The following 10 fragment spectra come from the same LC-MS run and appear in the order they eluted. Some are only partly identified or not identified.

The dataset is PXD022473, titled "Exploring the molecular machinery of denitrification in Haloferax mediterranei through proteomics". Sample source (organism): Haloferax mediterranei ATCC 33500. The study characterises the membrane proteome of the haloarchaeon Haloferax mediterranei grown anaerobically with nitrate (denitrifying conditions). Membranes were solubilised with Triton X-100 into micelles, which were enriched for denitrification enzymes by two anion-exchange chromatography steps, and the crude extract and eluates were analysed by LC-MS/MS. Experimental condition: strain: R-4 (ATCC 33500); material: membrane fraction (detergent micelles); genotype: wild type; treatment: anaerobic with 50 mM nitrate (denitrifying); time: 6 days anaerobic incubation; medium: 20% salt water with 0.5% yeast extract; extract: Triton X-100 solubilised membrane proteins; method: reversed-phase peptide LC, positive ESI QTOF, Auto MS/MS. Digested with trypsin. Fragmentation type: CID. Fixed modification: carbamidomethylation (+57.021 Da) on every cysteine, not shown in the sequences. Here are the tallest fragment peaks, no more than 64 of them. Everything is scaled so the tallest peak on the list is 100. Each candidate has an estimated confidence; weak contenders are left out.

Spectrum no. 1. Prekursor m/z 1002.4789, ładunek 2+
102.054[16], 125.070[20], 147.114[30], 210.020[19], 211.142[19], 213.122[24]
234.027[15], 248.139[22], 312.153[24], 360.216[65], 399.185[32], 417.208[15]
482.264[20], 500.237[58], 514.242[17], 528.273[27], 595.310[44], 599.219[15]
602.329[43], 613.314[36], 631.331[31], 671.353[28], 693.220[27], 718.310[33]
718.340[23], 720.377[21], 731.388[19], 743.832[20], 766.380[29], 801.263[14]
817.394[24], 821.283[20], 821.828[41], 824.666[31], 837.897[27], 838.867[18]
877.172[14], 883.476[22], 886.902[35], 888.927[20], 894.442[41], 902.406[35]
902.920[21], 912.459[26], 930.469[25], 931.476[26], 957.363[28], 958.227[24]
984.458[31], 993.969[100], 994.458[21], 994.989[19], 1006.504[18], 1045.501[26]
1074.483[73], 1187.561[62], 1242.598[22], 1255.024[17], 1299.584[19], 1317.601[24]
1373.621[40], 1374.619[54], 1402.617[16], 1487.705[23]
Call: TVESTLGELN(+0.98)NDQGANNVK (0.45); alternatively TVESTLGELNNDQ(+0.98)GANNVK (0.20); alternatively TVESTLGELNN(+0.98)DQGANNVK (0.20)
These differ only in where the modification sits.
Organism: Haloferax mediterranei; Observed mass: 2002.943 Da
Peaks accounted for under the best match: 102.05 immonium E | 147.11 y1 | 312.15 b3-H2O | 399.19 b4-H2O | 500.24 b5-H2O | 528.27 y5-NH3 | 602.33 y6 | 613.31 b6-H2O | 631.33 b6 | 817.39 b8 | 837.90 y16 2+ | 902.41 y17 2+ | 912.46 b9-H2O | 930.47 b9 | 931.48 b9 isotope | 993.97 prec-NH3 2+ | 1045.50 b10 | 1074.48 y10 | 1187.56 y11 | 1299.58 y12-NH3 | 1373.62 y13 | 1374.62 y13 isotope | 1402.62 b13

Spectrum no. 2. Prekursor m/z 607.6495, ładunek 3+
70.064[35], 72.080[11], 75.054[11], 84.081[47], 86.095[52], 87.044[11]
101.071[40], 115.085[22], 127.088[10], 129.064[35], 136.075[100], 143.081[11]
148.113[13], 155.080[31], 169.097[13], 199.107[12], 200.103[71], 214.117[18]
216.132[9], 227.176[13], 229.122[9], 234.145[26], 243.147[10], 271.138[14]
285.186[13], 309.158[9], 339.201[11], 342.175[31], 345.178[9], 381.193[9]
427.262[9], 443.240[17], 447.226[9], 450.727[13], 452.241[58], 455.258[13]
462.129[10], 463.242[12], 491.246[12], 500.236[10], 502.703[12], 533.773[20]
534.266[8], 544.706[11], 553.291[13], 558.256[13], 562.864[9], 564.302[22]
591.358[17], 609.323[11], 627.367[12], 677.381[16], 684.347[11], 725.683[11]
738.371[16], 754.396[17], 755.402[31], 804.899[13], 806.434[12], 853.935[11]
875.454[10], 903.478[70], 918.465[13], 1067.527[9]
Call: GAAAALK(+43.01)EYPEITTQSK (0.90)
Cleavages seen: 11 of 16; Organism: Haloferax mediterranei; Observed mass: 1819.927 Da
Peaks accounted for: 70.06 immonium P | 84.08 immonium K-NH3 | 86.10 immonium L/I | 101.07 a2 | 115.09 int. AA-CO | 129.06 b2 | 136.08 immonium Y | 143.08 int. AA | 200.10 b3 | 214.12 int. AAA | 216.13 y2-H2O | 234.15 y2 | 243.15 a4 | 271.14 b4 | 339.20 y6 2+ | 342.18 b5 | 345.18 y3-NH3 | 427.26 a6 | 443.24 y8-H2O 2+ | 450.73 b9-H2O 2+ | 452.24 y8 2+ | 455.26 b6 | 533.77 y9 2+ | 564.30 y5 | 677.38 y6 | 738.37 b8-NH3 | 755.40 b8 | 806.43 y7 | 903.48 y8 | 918.47 b9

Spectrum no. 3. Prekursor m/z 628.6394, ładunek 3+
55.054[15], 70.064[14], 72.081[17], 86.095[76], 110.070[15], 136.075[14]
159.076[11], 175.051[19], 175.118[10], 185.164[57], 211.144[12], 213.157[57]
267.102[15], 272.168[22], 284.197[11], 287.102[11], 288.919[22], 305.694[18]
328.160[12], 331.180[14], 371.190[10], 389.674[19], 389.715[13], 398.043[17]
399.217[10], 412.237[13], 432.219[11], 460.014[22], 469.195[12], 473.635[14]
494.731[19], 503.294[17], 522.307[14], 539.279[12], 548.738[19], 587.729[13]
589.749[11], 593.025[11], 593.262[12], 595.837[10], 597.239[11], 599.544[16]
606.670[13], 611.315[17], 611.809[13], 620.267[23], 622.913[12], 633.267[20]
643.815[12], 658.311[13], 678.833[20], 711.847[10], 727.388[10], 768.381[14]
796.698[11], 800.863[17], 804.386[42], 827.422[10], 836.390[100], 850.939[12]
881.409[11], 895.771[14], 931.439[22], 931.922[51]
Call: no confident match
Observed mass: 1882.896 Da

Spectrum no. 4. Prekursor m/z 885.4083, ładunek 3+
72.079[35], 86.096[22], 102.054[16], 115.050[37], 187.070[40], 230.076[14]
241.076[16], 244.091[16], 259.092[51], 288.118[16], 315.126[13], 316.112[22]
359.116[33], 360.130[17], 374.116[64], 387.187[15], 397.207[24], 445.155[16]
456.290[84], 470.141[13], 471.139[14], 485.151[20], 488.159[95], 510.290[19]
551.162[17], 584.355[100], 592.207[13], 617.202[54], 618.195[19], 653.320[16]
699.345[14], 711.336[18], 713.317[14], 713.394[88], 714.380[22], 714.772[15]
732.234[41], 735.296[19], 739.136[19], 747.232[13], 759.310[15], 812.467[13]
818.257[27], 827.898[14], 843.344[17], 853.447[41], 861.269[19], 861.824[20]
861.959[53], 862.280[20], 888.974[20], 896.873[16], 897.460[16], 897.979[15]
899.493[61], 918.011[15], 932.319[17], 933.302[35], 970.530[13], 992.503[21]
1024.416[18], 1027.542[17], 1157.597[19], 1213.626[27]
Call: (+43.01)-ADEEEDEAPAVELGEGASVEGAPLAR (0.90)
Cleavages seen: 16 of 25; Organism: Haloferax mediterranei; Observed mass: 2653.203 Da
Peaks accounted for: 72.08 immonium V | 86.10 immonium L/I | 102.05 immonium E | 115.05 b1 | 187.07 int. GE | 230.08 b2 | 244.09 int. GEG | 259.09 int. EE | 316.11 int. DEA | 359.12 b3 | 374.12 int. DEE | 387.19 int. ASVE | 397.21 int. PAVE | 445.16 int. EDEA | 456.29 y4 | 488.16 b4 | 510.29 int. PAVEL | 584.36 y6 | 617.20 b5 | 713.39 y7 | 732.23 b6 | 812.47 y8 | 853.45 y18-NH3 2+ | 861.27 b7 | 861.96 y18 2+ | 862.28 b7 isotope | 888.97 y19-NH3 2+ | 897.46 y19 2+ | 899.49 y9 | 932.32 b8 | 970.53 y10 | 1027.54 y11 | 1213.63 y13

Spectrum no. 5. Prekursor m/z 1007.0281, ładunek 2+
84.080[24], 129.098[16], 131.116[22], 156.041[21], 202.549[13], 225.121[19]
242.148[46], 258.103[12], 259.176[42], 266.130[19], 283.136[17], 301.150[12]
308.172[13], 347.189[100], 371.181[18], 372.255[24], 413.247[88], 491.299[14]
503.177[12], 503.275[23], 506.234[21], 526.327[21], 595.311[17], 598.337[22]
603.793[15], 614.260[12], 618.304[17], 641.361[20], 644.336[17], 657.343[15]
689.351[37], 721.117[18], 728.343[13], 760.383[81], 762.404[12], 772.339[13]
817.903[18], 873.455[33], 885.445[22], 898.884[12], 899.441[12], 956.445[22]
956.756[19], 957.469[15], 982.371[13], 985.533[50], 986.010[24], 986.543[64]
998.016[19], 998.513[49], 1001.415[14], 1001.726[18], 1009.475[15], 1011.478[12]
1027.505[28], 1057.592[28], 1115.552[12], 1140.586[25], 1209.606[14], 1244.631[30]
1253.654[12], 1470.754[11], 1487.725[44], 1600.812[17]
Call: IQK(+43.01)LDEDAALLAADGVAEK (0.90)
Cleavages seen: 13 of 18; Organism: Haloferax mediterranei; Observed mass: 2012.042 Da
Peaks accounted for: 84.08 immonium K-NH3 | 225.12 b2-NH3 | 242.15 b2 | 347.19 y3 | 413.25 b3 | 503.28 y5 | 526.33 b4 | 618.30 y6 | 641.36 b5 | 689.35 y7 | 760.38 y8 | 873.46 y9 | 885.45 b7 | 956.45 b8 | 986.54 y10 | 998.02 prec-H2O 2+ | 998.51 prec-NH3 2+ | 1009.48 b9-H2O | 1027.51 b9 | 1057.59 y11 | 1140.59 b10 | 1253.65 b11 | 1487.73 y15 | 1600.81 y16

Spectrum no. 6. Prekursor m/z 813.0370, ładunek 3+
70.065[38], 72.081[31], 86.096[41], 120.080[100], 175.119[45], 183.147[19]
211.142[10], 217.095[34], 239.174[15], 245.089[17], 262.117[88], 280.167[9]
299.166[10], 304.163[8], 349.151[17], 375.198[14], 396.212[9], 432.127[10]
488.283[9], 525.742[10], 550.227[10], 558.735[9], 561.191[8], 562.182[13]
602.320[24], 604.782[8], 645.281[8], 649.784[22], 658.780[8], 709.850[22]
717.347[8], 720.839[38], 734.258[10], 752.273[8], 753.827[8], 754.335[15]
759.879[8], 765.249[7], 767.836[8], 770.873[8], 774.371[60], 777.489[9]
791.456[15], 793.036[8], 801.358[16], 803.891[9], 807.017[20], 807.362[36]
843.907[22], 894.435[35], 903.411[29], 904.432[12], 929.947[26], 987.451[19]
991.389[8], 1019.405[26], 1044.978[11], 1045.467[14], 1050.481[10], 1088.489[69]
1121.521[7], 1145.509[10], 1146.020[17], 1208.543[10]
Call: unassigned
Observed mass: 2436.089 Da

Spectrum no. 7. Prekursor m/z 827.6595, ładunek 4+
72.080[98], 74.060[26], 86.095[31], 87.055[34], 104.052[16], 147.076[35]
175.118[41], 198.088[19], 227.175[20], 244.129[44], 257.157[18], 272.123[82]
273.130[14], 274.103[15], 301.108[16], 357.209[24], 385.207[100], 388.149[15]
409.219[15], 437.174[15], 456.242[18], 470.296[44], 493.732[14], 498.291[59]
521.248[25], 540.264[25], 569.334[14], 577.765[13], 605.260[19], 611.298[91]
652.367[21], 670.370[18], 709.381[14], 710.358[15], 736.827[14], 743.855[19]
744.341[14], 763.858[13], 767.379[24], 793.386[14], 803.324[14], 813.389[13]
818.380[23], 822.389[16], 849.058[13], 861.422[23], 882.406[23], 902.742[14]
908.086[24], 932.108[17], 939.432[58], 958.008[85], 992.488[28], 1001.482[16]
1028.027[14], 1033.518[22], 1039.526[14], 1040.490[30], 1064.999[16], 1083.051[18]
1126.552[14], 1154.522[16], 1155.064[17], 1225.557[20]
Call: N(+0.98)GVILATGGLGQVYDHTTNAVANTGDGVAMAYR (0.98)
Cleavages seen: 17 of 32; Organism: Haloferax mediterranei; Observed mass: 3306.609 Da
Peaks accounted for: 72.08 immonium V | 74.06 immonium T | 86.10 immonium L/I | 87.06 immonium N | 104.05 immonium M | 175.12 y1 | 227.18 int. IL | 244.13 a3 | 272.12 b3 | 274.10 int. TGD | 357.21 a4 | 385.21 b4 | 409.22 y3 | 470.30 a5 | 498.29 b5 | 540.26 y4 | 569.33 b6 | 577.77 y11 2+ | 611.30 y5 | 652.37 b7-H2O | 670.37 b7 | 709.38 b8-H2O | 710.36 y6 | 767.38 y7 | 882.41 y8 | 939.43 y9 | 992.49 b20 2+ | 1033.52 b21-NH3 2+ | 1040.49 y10 | 1154.52 y11 | 1225.56 y12

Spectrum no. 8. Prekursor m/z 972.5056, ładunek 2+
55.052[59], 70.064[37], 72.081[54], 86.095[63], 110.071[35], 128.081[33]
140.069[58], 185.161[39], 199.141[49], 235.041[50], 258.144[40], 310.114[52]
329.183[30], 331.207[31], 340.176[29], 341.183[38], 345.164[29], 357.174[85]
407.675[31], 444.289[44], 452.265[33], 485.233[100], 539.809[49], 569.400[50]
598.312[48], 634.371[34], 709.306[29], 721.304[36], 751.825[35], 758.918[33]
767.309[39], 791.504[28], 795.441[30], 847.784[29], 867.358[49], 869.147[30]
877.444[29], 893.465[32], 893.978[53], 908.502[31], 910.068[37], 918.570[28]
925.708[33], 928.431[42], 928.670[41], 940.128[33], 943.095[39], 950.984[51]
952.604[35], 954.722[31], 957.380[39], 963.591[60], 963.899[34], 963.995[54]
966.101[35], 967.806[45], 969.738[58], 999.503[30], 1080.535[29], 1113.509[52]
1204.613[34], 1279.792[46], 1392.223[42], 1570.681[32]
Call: no peptide assigned
Observed mass: 1942.997 Da

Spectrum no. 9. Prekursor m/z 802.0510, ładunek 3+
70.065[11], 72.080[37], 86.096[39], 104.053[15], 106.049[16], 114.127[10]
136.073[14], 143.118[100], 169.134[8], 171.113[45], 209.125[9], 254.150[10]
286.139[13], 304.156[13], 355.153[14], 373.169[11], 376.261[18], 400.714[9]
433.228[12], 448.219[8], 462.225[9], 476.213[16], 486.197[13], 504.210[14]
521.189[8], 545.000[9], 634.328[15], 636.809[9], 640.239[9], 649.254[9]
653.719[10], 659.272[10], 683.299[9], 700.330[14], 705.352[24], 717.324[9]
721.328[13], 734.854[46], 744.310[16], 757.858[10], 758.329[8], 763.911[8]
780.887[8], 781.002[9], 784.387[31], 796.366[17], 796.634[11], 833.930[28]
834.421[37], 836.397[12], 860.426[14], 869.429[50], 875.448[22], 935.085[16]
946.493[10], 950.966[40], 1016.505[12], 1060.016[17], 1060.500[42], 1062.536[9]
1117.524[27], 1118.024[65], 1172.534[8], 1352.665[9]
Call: AVDSMYAVVATAAADAGLATAASER with a sodium ion in place of a proton (+21.982 Da); the site is not settled (0.90)
Organism: Haloferax mediterranei; Observed mass: 2403.131 Da
Peaks accounted for: 72.08 immonium V | 86.10 immonium L/I | 104.05 immonium M | 136.07 immonium Y | 143.12 a2 | 171.11 b2 | 286.14 b3 | 304.16 y2 | 373.17 b4 | 400.71 y8-H2O 2+ | 462.23 y4 | 476.21 a5 | 486.20 b5-H2O | 504.21 b5 | 634.33 y6 | 649.25 b6-H2O | 705.35 y7 | 734.85 y16 2+ | 784.39 y17 2+ | 796.37 prec-NH3 3+ | 833.93 y18 2+ | 860.43 y19-H2O 2+ | 869.43 y19 2+ | 875.45 y9 | 946.49 y10 | 950.97 y20 2+ | 1016.51 y21 2+ | 1060.02 y22 2+ | 1117.52 y23 2+ | 1118.02 y23 2+ isotope

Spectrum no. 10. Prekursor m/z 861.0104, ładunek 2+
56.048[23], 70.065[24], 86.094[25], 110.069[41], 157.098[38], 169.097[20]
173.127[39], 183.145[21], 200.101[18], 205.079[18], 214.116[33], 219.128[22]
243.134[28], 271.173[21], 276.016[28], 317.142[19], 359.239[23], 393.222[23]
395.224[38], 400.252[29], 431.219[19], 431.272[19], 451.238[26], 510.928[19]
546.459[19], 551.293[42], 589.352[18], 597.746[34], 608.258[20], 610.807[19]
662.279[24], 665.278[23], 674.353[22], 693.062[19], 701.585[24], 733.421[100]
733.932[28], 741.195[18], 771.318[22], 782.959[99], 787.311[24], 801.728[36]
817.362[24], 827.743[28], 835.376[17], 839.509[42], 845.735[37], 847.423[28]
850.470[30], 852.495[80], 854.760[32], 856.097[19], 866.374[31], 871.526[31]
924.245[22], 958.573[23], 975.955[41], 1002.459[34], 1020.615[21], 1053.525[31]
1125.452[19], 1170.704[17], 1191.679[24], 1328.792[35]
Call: (+43.01)-IVHGTLVSGLISAALAR (0.30)
Observed mass: 1720.006 Da
Peaks accounted for: 86.09 immonium L/I | 110.07 immonium H | 157.10 b1 | 359.24 y3 | 393.22 b3 | 551.29 b5 | 733.42 y15 2+ | 782.96 y16 2+ | 850.47 b8 | 852.50 prec-NH3 2+ | 871.53 y9 | 958.57 y10 | 1170.70 y12 | 1328.79 y14